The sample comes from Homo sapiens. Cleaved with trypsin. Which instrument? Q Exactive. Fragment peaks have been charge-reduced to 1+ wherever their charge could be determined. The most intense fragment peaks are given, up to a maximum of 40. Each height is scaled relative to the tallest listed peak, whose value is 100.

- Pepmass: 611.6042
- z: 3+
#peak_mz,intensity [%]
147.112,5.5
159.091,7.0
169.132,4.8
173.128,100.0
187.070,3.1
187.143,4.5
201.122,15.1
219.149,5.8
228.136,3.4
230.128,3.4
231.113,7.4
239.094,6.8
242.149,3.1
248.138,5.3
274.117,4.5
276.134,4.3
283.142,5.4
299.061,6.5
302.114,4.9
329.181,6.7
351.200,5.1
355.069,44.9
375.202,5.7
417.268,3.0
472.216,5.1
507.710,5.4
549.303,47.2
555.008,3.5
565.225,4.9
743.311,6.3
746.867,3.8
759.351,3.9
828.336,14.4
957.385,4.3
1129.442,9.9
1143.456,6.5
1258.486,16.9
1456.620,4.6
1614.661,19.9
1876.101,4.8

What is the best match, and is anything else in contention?
SIQFVDWC[Glutathione]PTGFK (0.90)

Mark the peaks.
173.128: a2, 549.303: y5, 1614.661: y11-18, 1258.486: y8, 201.122: b2, 159.091: W immonium, 329.181: b3, 1143.456: y7, 375.202: QFV internal, 147.112: y1, 248.138: QF-28 internal, 351.200: y3, 302.114: DW internal, 274.117: DW-28 internal, 957.385: y6, 276.134: QF internal, 242.149: IQ internal

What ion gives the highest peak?
For m/z 173.128, the assignment is a2: the first 2 residues (SI), charge 1+, minus CO.